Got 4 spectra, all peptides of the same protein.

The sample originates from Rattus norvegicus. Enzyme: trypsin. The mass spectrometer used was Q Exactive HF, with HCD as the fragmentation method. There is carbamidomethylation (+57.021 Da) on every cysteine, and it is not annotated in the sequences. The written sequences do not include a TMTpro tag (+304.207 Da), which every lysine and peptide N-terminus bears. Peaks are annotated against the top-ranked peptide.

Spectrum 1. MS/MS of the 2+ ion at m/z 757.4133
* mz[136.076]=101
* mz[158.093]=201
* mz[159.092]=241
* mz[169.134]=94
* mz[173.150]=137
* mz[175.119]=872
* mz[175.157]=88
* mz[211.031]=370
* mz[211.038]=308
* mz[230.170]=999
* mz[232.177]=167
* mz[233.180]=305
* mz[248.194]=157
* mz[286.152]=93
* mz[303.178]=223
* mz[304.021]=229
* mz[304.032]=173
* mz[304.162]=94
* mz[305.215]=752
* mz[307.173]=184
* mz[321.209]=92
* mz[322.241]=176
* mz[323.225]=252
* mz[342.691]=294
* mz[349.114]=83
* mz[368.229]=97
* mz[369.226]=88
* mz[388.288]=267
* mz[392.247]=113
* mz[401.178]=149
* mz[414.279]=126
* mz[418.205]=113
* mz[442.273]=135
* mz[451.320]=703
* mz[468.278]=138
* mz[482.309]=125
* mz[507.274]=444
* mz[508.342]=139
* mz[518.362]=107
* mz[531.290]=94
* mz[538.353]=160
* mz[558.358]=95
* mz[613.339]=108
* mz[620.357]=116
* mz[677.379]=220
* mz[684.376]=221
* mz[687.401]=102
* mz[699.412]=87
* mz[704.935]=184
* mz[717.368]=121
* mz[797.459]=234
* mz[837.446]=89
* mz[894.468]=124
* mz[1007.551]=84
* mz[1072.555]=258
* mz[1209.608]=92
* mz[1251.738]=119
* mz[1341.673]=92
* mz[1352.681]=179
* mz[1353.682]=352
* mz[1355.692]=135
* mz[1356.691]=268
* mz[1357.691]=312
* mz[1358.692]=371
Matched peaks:
m/z 158.093: y(1)-NH3
m/z 159.092: W immonium
m/z 175.119: y(1)
m/z 286.152: y(2)-H2O
m/z 304.162: y(2)
m/z 305.215: intact tag
m/z 401.178: y(3)-NH3
m/z 414.279: a(1)
m/z 418.205: y(3)
m/z 442.273: b(1)
m/z 531.290: y(4)
m/z 613.339: b(3)
m/z 684.376: b(4)
m/z 717.368: y(5)
m/z 797.459: b(5)
m/z 1072.555: y(9)
Peptide call: HGNALWLNER
ID confidence: 99%
Alternative assignments: n/a

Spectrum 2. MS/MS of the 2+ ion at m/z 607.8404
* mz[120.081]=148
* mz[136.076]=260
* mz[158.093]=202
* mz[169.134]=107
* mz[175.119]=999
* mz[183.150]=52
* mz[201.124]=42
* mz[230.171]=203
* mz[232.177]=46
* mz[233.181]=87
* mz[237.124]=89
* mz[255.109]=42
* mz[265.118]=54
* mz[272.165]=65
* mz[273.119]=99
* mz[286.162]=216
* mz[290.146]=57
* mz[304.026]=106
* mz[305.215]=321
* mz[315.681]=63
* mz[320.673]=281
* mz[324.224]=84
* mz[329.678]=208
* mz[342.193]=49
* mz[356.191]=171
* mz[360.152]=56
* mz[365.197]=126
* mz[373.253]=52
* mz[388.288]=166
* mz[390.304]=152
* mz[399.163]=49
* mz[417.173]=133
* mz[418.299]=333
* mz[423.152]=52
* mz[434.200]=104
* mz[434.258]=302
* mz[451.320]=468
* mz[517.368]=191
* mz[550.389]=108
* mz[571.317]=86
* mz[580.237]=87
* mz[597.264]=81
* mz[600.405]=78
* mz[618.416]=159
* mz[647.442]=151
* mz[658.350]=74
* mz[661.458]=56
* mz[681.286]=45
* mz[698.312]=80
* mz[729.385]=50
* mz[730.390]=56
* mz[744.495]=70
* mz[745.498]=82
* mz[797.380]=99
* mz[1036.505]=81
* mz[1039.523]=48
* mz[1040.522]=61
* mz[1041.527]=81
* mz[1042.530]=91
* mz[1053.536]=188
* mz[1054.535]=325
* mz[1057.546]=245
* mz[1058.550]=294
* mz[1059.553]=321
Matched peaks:
m/z 136.076: Y immonium
m/z 158.093: y(1)-NH3
m/z 175.119: y(1)
m/z 273.119: y(2)-NH3
m/z 290.146: y(2)
m/z 305.215: intact tag
m/z 360.152: y(3)-NH3
m/z 390.304: a(1)
m/z 417.173: y(4)-NH3
m/z 418.299: b(1)
m/z 423.152: internal-YGSD
m/z 434.200: y(4)
m/z 517.368: b(2)
m/z 580.237: y(5)-NH3
m/z 597.264: y(5)
m/z 600.405: b(3)-H2O
m/z 618.416: b(3)
m/z 681.286: y(6)-NH3
m/z 698.312: y(6)
m/z 797.380: y(7)
Peptide call: LVTYGSDR
ID confidence: 99%
Alternative assignments: n/a
Probably co-isolated: EHSAFQAPPVK/3 at m/z 607.02, with y(1) 451.320, y(2) 550.389, b(2) 571.317, y(3) 647.442, b(3) 658.350, b(4) 729.385, y(4) 744.495

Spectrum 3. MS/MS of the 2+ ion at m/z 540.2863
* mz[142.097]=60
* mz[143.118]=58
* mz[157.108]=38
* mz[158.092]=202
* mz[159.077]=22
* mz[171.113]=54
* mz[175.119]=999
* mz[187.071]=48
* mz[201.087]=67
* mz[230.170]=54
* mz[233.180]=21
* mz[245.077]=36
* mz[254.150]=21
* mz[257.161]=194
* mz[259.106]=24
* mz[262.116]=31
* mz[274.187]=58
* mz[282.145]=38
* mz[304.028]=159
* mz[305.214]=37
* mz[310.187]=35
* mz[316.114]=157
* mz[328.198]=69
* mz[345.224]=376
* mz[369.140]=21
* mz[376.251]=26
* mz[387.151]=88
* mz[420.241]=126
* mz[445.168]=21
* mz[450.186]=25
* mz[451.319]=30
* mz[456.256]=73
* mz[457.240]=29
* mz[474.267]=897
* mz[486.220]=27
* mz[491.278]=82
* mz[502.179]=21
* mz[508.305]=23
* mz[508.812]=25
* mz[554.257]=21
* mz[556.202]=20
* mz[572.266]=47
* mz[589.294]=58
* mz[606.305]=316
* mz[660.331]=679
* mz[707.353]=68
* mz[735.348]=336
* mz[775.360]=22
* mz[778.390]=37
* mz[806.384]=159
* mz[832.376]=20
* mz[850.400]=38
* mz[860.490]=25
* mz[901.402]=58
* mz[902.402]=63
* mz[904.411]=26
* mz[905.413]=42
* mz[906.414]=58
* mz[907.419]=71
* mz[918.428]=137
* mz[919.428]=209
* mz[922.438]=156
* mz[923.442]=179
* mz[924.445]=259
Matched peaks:
m/z 143.118: internal-AV-CO
m/z 157.108: y(1)-H2O
m/z 158.092: y(1)-NH3
m/z 159.077: internal-AD-CO
m/z 171.113: internal-AV
m/z 175.119: y(1)
m/z 187.071: internal-AD
m/z 201.087: internal-EA
m/z 245.077: internal-DE
m/z 257.161: y(2)-NH3
m/z 274.187: y(2)
m/z 305.214: intact tag
m/z 316.114: internal-ADE
m/z 328.198: y(3)-NH3
m/z 345.224: y(3)
m/z 387.151: internal-ADEA
m/z 420.241: b(1)
m/z 456.256: y(4)-H2O
m/z 457.240: y(4)-NH3
m/z 474.267: y(4)
m/z 491.278: b(2)
m/z 572.266: y(5)-NH3
m/z 589.294: y(5)
m/z 606.305: b(3)
m/z 660.331: y(6)
m/z 707.353: a(4)
m/z 735.348: b(4)
m/z 778.390: a(5)
m/z 806.384: b(5)
Peptide call: DADEAVR
ID confidence: 99%
Alternative assignments: n/a

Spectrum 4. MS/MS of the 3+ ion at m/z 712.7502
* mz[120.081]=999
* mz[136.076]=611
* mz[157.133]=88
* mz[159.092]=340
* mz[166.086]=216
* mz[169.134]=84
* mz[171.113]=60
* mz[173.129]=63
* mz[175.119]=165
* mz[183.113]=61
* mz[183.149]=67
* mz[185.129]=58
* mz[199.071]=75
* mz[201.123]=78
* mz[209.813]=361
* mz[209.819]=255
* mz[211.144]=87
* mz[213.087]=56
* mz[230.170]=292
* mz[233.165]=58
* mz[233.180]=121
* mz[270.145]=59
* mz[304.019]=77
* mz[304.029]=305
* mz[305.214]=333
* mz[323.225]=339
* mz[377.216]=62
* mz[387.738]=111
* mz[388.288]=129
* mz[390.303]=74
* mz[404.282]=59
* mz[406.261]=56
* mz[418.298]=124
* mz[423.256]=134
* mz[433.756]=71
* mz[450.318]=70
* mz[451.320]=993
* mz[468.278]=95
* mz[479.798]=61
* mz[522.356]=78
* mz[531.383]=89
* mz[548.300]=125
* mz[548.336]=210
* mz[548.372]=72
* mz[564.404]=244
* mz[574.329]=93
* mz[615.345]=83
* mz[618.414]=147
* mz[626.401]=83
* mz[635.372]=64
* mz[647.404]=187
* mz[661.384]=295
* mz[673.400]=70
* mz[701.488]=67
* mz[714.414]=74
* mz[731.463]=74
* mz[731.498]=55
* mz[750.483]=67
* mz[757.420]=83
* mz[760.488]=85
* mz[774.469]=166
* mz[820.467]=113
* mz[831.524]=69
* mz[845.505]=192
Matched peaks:
m/z 120.081: F immonium
m/z 175.119: y(1)
m/z 305.214: intact tag
m/z 548.300: b(2)
m/z 574.329: y(5)
m/z 661.384: b(3)
m/z 673.400: y(6)
m/z 774.469: b(4)
m/z 820.467: y(7)
m/z 845.505: b(5)
Peptide call: DQLLAIASSLFVASQLR
ID confidence: 99%
Alternative assignments: n/a

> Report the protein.
Propionyl-CoA carboxylase alpha chain, mitochondrial (Pcca, P14882).

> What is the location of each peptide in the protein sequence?
DADEAVR (210-216), HGNALWLNER (288-297), LVTYGSDR (461-468), DQLLAIASSLFVASQLR (532-548).

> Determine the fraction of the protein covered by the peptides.
Together they cover 42 out of 737 residues (6%).